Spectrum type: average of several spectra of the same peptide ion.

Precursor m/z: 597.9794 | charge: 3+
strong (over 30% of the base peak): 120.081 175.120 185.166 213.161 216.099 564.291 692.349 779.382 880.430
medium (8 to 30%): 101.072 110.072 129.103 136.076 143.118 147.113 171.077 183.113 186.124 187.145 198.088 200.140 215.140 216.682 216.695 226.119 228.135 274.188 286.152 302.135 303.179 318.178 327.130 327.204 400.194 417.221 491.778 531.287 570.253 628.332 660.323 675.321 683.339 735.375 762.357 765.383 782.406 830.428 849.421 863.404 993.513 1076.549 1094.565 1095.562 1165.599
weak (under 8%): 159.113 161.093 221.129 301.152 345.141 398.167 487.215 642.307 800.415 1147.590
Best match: KIDSDTLGLNGFNVNGK
Estimated confidence: 0.90
Modifications: none
Calculated mass: 1790.9163 Da
Stretches of unproven order: K1-T6, L7-G8, G11-F12, N13-V14, N15-G16
Peak annotations:
| m/z | ion |
|---|---|
| 120.081 | immonium F |
| 129.103 | y1-H2O |
| 830.428 | b8 |
| 660.323 | b6 |
| 849.421 | y8 |
| 735.375 | y7 |
| 147.113 | y1 |
| 318.178 | y3 |
| 186.124 | y2-H2O |
| 531.287 | y5 |
| 642.307 | b6-H2O |
| 301.152 | y3-NH3 |

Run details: Biological source: Escherichia coli. Which fragmentation method? HCD.